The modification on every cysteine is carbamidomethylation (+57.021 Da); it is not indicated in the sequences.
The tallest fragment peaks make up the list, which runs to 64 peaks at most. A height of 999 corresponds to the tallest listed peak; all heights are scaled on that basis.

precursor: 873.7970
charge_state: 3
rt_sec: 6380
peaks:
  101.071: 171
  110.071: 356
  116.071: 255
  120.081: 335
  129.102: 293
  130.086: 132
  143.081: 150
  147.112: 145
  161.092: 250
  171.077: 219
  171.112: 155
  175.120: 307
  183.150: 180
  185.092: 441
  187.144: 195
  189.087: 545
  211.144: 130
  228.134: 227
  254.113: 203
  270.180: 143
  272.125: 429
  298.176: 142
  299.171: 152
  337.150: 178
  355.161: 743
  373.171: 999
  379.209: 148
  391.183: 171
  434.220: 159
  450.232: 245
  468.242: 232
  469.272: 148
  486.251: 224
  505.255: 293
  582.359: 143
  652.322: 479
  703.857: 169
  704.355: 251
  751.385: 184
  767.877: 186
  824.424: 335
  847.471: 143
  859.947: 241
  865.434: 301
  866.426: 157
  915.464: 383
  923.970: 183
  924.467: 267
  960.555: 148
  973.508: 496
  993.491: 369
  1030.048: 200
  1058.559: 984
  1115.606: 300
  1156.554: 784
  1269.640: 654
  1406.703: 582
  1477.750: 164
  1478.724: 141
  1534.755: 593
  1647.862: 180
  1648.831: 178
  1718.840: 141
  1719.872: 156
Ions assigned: 101.07 -> imm. Q, 110.07 -> imm. H, 120.08 -> imm. F, 161.09 -> a2, 171.08 -> b2-H2O, 171.11 -> int. IG, 175.12 -> y1, 189.09 -> b2, 228.13 -> int. VQ, 270.18 -> int. GLV, 272.13 -> b3-H2O, 299.17 -> int. VQA, 373.17 -> b4-H2O, 379.21 -> int. LGAH, 391.18 -> b4, 434.22 -> y3, 486.25 -> b5-H2O, 505.26 -> y4, 652.32 -> y5, 703.86 -> y11++, 704.36 -> y11++ isotope, 751.39 -> y6, 767.88 -> y13++, 824.42 -> y14++, 859.95 -> y15++, 865.43 -> y7, 915.46 -> y16-NH3++, 923.97 -> y16++, 924.47 -> y16++ isotope, 973.51 -> y17++, 993.49 -> y8, 1030.05 -> y18++, 1058.56 -> y19++, 1156.55 -> y9, 1269.64 -> y10, 1406.70 -> y11, 1477.75 -> y12, 1534.76 -> y13
Proposed sequence: STTTIGLVQALGAHLYQNVFACVR (confidence 0.99)
Mass error: +2.0 ppm
Bonds covered: 20 of 23
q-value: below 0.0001
Protein: C-1-tetrahydrofolate synthase, cytoplasmic (MTHFD1, P11586)
Residues: 387-410
Protein's organism: Homo sapiens
Measured neutral mass: 2618.369 Da
Order not shown by the fragments: S1-T2, C22-V23

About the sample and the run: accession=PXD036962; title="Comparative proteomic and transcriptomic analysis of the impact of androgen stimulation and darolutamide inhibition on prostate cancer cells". This sample is of Homo sapiens origin. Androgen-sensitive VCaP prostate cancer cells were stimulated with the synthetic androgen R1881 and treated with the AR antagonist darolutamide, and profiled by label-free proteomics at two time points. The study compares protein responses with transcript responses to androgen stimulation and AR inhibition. Sample details: strain: VCaP; material: prostate cancer cell line. Digestion: trypsin. Spectra from Q Exactive Plus, fragmentation method HCD.